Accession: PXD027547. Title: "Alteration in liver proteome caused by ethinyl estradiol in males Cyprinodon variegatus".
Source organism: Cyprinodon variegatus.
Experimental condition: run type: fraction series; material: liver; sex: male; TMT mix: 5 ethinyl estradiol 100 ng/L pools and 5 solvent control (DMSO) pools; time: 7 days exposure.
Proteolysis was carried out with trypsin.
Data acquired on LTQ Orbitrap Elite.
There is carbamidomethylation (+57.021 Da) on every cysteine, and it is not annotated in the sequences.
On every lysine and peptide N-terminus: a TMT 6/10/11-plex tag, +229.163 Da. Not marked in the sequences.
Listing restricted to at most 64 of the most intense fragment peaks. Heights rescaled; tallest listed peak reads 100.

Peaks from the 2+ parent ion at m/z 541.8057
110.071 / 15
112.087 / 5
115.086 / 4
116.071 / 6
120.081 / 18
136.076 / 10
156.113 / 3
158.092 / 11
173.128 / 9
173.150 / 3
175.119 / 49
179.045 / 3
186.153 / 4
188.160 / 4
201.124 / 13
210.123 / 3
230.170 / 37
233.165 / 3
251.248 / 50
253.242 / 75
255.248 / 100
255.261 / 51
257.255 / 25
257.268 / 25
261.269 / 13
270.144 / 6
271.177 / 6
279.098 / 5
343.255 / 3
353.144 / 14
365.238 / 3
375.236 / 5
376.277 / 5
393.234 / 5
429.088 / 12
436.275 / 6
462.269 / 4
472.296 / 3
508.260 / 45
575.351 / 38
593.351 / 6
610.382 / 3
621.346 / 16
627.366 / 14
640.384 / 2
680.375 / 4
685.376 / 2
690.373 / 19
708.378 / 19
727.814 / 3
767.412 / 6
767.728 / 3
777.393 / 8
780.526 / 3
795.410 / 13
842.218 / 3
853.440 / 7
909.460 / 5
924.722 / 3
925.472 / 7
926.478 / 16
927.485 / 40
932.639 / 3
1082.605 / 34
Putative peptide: YDLSSLR - near certain, 99%
Molecular formula: C45[13C]4H80N11[15N]O15
Calculated monoisotopic mass: 1081.5971 Da
Precursor mass error: -0.2 ppm
Bonds covered: 6 of 6
Neutral mass: 1081.597 Da
Order taken from the database: none
Peak annotations: 112.087 R-NH3 immonium, 136.076 Y immonium, 158.092 y1-NH3, 175.119 y1, 230.170 whole tag, 271.177 y2-NH3, 365.238 a1, 375.236 y3, 393.234 b1, 462.269 y4, 508.260 b2, 575.351 y5, 593.351 a3, 621.346 b3, 690.373 y6, 708.378 b4, 767.412 a5, 777.393 b5-H2O, 795.410 b5, 1082.605 precursor